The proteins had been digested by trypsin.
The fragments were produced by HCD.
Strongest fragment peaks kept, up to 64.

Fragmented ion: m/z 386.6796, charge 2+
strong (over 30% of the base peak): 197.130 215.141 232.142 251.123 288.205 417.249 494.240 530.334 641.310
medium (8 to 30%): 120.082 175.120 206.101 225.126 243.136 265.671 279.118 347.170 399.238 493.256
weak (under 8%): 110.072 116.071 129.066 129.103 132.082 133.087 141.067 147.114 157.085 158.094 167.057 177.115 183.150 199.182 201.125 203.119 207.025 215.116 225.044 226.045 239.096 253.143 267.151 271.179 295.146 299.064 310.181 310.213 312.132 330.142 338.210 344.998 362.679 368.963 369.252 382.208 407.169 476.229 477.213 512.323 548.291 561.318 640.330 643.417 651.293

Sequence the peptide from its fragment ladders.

Neutral precursor mass: 771.345 Da, from m/z 386.6796 at charge 2+.

y ladder (C-terminus first), start = water + proton (19.018):
y1 175.120: +156.102 = R
y2 232.142: +57.022 = G
y3 347.170: +115.028 = tentatively D
y4 494.240: +147.070 = F
y5 641.310: +147.070 = F
MH+ minus the last y ion: 131.04 = M

Partial sequence: MFF<115.028>GR.

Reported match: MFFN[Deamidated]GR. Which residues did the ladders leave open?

- N[Deamidated]: calculated 115.027, observed 115.028
Whole peptide: calculated 771.337 Da, measured 771.345.

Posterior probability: 0.99
Annotated peaks:
- imm(F), 120.082
- y1-NH3, 158.094
- y1, 175.120
- y2-NH3, 215.116
- y2, 232.142
- a2, 251.123
- int. FF-CO, 267.151
- b2, 279.118
- int. FF, 295.146
- y3-NH3, 330.142
- y3, 347.170
- y4-H2O, 476.229
- y4-NH3, 477.213
- y4, 494.240
- y5, 641.310